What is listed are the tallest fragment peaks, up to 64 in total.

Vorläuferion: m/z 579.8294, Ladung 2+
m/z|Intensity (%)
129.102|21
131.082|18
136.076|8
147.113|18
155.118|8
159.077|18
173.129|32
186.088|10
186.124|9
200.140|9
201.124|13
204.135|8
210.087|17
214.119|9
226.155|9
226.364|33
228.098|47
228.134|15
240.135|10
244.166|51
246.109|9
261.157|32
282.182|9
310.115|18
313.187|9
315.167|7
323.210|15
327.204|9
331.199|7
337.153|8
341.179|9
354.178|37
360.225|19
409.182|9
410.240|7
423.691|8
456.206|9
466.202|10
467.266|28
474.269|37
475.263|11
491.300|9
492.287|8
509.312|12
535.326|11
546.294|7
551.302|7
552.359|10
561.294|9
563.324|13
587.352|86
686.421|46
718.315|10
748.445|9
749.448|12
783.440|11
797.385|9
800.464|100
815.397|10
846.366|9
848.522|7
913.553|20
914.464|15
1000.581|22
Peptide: ASSLNVLNVGGK
Conf.: 99%
Competing matches: none found
Theoretical neutral mass: 1157.6404 Da
Precursor error: +3.3 ppm
Matched intensity: 56%
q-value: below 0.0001
Order taken from the database: A1-S2
What each peak is:
y1-H2O	129.102
a2	131.082
y1	147.113
b2	159.077
internal-SL-CO	173.129
y2-H2O	186.124
internal-LN-CO	200.140
internal-SL	201.124
y2	204.135
internal-NV	214.119
b3-H2O	228.098
internal-LN	228.134
b3	246.109
y3	261.157
internal-SLN	315.167
internal-LNV	327.204
y4	360.225
b5-NH3	456.206
y5	474.269
y6	587.352
y7	686.421
y8-NH3	783.440
y8	800.464
y9	913.553
y10	1000.581

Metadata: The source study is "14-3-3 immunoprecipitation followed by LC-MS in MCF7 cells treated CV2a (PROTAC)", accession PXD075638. Species sampled: Homo sapiens. Experimental condition: strain: MCF7; material: cells; extract: pan-14-3-3 immunoprecipitation. Enzyme: trypsin. Note that the data were acquired on Orbitrap Exploris 480 with HCD fragmentation.